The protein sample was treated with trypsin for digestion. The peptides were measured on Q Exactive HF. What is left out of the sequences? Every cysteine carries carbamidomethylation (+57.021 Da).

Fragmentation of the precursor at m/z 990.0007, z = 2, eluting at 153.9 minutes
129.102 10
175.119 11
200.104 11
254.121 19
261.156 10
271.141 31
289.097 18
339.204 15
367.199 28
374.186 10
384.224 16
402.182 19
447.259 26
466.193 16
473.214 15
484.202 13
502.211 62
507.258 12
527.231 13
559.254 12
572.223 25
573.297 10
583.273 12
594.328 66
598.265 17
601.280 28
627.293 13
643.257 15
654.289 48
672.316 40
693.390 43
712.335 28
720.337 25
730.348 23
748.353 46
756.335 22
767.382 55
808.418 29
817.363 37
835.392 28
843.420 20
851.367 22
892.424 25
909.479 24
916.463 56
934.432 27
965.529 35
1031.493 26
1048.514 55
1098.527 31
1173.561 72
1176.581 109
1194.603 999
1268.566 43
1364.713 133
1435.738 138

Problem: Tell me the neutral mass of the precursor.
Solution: 1977.987 Da, i.e. (m/z − 1.00728) × 2.

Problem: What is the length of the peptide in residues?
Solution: The peptide has 19 residues.

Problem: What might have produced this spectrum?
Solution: QAALCAGIPSTTDVFSVNK (very strong, 99%)

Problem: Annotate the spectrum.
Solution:
129.102,y1-H2O
200.104,b2
261.156,y2
271.141,b3
289.097,int. CAG
339.204,int. AGIP
367.199,b4-NH3
384.224,b4
402.182,int. LCAG
447.259,y4
527.231,b5-NH3
594.328,y5
598.265,b6-NH3
601.280,int. PSTTDV
672.316,b7
693.390,y6
767.382,b8-H2O
808.418,y7
909.479,y8
1176.581,y11-H2O
1194.603,y11
1364.713,y13
1435.738,y14

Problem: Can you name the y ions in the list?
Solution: y2, y4, y5, y6, y7, y8, y11, y13 and y14.

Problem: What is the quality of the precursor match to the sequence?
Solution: The m/z calculates to 989.9988, so the error is +2.0 ppm.

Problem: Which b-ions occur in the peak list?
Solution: b2, b3, b4 and b7.

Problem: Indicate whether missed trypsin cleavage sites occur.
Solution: None present.